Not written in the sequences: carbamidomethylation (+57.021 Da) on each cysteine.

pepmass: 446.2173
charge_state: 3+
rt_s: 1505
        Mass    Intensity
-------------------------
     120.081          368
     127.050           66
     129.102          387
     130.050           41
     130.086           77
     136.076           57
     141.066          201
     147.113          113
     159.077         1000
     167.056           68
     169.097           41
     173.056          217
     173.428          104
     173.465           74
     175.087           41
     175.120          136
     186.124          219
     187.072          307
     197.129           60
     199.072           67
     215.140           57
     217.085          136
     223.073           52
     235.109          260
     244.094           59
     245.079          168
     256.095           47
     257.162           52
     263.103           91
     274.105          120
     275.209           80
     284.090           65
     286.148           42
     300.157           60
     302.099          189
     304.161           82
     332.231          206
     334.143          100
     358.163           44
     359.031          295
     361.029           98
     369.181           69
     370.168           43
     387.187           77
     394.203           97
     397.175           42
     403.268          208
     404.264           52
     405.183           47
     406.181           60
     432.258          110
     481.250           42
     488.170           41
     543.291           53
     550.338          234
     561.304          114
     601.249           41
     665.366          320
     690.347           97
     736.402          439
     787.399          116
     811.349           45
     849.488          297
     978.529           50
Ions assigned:
y1 +K: 147.113
y2 +K: 275.209
y3 +G: 332.231
y4 +A: 403.268
y5 +F: 550.338
y6 +D: 665.366
y7 +A: 736.402
y8 +L: 849.488
y9 +E: 978.529
b2 +DA: 187.072
b3 +G: 244.094
b5 +DE: 488.170
b6 +L: 601.249
y1-H2O: 129.102
y1-NH3: 130.086
y9-NH3++: 481.250
a2: 159.077
internal-GD: 173.056
internal-GK: 186.124
internal-DE-CO: 217.085
internal-DF-CO: 235.109
internal-DE: 245.079
internal-AGK: 257.162
internal-DF: 263.103
internal-GDE-H2O: 284.090
internal-LAD: 300.157
internal-GDE: 302.099
internal-ADF: 334.143
internal-DEL: 358.163
imm(F): 120.081
Peptide call: DAGDELADFAGKK (prob. 99%)
Theoretical neutral mass: 1335.6307 Da; Precursor error: -0.4 ppm; Matched intensity: 68%; Bonds covered: 11 of 12; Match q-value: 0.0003; Protein match: Electron transfer flavoprotein FAD-binding domain protein (etfA, D5RDU7); Location: 46-58; Neutral mass: 1335.630 Da; Order not shown by the fragments: D1-A2

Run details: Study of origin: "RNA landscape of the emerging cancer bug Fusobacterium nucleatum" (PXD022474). The sample was prepared from Fusobacterium nucleatum subsp. nucleatum ATCC 23726. The sample: strain: ATCC 23726. Proteins were subjected to digestion with trypsin. Instrument used: Orbitrap Fusion. Fragmentation used: HCD.